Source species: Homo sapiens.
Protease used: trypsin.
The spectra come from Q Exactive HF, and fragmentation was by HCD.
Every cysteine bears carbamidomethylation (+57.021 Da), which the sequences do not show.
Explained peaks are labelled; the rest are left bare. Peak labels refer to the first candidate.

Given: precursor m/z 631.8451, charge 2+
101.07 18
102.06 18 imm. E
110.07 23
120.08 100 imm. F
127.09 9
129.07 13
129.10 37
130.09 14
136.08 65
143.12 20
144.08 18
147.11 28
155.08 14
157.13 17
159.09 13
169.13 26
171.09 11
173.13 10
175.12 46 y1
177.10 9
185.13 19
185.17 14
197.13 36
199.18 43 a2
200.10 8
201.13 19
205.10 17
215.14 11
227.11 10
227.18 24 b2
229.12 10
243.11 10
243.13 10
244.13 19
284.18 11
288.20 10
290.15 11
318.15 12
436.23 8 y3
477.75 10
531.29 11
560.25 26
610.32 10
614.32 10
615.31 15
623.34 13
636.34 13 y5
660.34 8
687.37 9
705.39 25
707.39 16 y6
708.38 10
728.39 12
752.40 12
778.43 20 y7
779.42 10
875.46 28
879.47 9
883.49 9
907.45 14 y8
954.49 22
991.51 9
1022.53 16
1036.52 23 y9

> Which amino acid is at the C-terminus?
Arginine (R).

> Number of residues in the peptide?
11 residues long.

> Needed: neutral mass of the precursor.
1261.676 Da, which is the difference m/z − 1.00728 multiplied by 2.

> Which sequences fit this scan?
LLEEAASLFNR
Estimated probability: 99%

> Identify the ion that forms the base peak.
At m/z 120.08: imm. F, corresponding to the immonium ion of phenylalanine.

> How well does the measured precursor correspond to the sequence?
Calculated m/z 631.8406 implies an error of +7.1 ppm.